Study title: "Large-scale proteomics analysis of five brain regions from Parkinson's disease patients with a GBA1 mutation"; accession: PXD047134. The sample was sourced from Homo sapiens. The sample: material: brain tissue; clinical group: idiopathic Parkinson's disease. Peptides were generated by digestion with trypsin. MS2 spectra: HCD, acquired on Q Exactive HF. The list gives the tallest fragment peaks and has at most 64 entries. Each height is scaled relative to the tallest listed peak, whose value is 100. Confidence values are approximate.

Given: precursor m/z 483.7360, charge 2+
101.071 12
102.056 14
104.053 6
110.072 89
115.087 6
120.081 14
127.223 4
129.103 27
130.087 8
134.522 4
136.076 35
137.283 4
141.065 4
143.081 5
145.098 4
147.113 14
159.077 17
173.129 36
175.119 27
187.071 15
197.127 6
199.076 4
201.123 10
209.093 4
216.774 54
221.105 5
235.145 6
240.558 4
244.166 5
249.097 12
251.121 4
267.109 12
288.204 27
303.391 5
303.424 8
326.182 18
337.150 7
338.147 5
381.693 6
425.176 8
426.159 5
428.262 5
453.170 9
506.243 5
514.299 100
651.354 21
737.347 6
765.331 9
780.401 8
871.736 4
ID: DAEHPELR
Posterior probability: 98%
Lower-ranked matches: n/a
Elemental formula: C40H63N13O15; Monoisotopic mass: 965.4567 Da; Cleavages seen: 5 of 7; Source protein: Secernin-1 (SCRN1, Q12765); Organism: Homo sapiens; Specificity: one end was not made by the enzyme; Residues whose order the peaks leave open: D1-A2, P5-E6
Matched peaks:
y1+	175.119
y2+	288.204
y4+	514.299
y5+	651.354
y5++	326.182
y6+	780.401
b2+	187.071
b4+	453.170
y6-H2O++	381.693
a2+	159.077
a4+	425.176
int(EH-H2O)	249.097
int(EH)	267.109
int(AEH)	338.147
imm E	102.056
imm H	110.072